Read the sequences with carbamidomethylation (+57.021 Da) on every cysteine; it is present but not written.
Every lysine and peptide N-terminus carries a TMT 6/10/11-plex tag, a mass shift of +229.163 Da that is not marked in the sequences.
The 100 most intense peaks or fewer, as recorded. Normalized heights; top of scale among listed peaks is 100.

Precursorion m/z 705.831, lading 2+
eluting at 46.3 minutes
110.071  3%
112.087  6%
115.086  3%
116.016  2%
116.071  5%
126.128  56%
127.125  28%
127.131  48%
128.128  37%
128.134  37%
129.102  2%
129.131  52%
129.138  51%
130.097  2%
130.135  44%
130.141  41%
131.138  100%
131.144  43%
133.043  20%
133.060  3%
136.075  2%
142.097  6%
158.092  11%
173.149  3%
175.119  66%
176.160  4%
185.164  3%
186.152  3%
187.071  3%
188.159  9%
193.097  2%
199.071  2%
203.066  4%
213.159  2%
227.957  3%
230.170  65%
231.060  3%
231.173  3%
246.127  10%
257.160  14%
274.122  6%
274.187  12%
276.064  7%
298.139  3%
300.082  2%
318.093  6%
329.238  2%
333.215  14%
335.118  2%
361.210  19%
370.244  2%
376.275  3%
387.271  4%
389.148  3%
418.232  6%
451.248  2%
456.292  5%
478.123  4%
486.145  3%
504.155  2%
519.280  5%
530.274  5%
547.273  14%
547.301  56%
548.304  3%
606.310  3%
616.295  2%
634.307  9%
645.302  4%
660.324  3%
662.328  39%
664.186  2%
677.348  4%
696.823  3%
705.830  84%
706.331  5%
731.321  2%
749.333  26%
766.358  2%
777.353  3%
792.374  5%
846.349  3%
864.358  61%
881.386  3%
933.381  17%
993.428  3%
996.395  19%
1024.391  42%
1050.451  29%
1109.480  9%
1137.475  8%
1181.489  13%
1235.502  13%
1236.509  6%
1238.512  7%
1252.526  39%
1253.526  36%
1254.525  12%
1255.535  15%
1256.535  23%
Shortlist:
  MGESDDCIVR (0.99)
Elemental formula: C53[13C]4H96N15[15N]O21S2
Calculated mass: 1409.6482 Da
Bonds covered: 9 of 9
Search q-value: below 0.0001
Residues the ladder does not order: none
Matched peaks: tag reporter 131.138, precursor 2+ 705.830, y1 175.119, intact tag 230.170, b6 864.358, y4 547.301, tag reporter 126.128, tag reporter 129.131, tag reporter 129.138, tag reporter 127.131, tag reporter 130.135, tag reporter 131.144, b7 1024.391, tag reporter 130.141, y5 662.328, tag reporter 128.128, tag reporter 128.134, y9 1050.451, tag reporter 127.125, b5 749.333, immonium C(cam) 133.043, a7 996.395, b1 361.210, a1 333.215, b3 547.273, y2-NH3 257.160, y2 274.187, y1-NH3 158.092, int(CI-CO) 246.127, b4 634.307, a8 1109.480, b8 1137.475, int(DC) 276.064, int(SDD) 318.093, b2 418.232, immonium R-NH3 112.087, int(CI) 274.122, a3 519.280, y4-NH3 530.274, precursor 2+ isotope 706.331, y3 387.271, y5-NH3 645.302, int(SD) 203.066, int(SDDC) 478.123, int(DCI) 389.148, a4 606.310, int(GE) 187.071, b6-H2O 846.349, y6 777.353, int(IV-CO) 185.164, y4 isotope 548.304, int(DD) 231.060, precursor-H2O 2+ 696.823, y8 993.428, intact tag isotope 231.173, b4-H2O 616.295, int(IV) 213.159, b5-H2O 731.321, int(SDD-H2O) 300.082, y3-NH3 370.244

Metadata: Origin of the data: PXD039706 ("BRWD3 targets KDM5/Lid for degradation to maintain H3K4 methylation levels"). The biological material was derived from Drosophila melanogaster. The sample: material: embryos; time: 18-24 h after egg laying; extract: anti-HA immunoprecipitation; mixed conditions: BRWD3-HA IP and Oregon-R control IP, 3 replicates each. Enzyme used for proteolysis: trypsin. Spectra were acquired by HCD fragmentation; the instrument was Orbitrap Fusion.